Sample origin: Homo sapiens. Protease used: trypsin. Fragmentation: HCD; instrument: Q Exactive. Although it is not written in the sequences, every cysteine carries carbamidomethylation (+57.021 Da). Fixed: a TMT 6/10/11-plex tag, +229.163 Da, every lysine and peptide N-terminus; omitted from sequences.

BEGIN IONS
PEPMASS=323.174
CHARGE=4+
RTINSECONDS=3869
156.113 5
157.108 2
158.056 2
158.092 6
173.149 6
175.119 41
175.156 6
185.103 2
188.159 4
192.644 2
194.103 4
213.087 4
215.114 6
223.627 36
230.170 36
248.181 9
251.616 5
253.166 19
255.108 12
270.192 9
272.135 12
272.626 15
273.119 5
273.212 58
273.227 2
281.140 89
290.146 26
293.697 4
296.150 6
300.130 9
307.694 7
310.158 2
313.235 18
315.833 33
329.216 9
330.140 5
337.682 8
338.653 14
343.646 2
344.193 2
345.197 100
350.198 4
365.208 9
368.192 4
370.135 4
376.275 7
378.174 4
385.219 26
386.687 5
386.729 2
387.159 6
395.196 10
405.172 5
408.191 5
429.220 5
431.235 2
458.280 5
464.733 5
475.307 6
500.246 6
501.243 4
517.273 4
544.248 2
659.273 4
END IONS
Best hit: DLRDDRDR
Confidence: very strong
Molecular formula: C48[13C]4H89N18[15N]O19 | Bonds covered: 7 of 7 | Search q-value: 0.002 | From protein: Eukaryotic translation initiation factor 3 subunit A (EIF3A, Q14152) | Position in protein: 1288-1295 | Organism: Homo sapiens | Measured neutral mass: 1288.667 Da | Residues whose order the peaks leave open: none
Peak annotations:
y1-H2O 157.108
y1-NH3 158.092
y1 175.119
y3-NH3 2+ 215.114
y3 2+ 223.627
cleaved tag 230.170
LR internal 270.192
y2-H2O 272.135
y4-NH3 2+ 272.626
y2-NH3 273.119
y4 2+ 281.140
y2 290.146
b3 2+ 307.694
y7 3+ 315.833
y5-NH3 2+ 330.140
y5 2+ 338.653
b1 345.197
b4 2+ 365.208
LRD internal 385.219
RDD internal 387.159
y6-NH3 2+ 408.191
y3-NH3 429.220
b2 458.280
y7-NH3 2+ 464.733
LRDD internal 500.246
y4-NH3 544.248
y5-NH3 659.273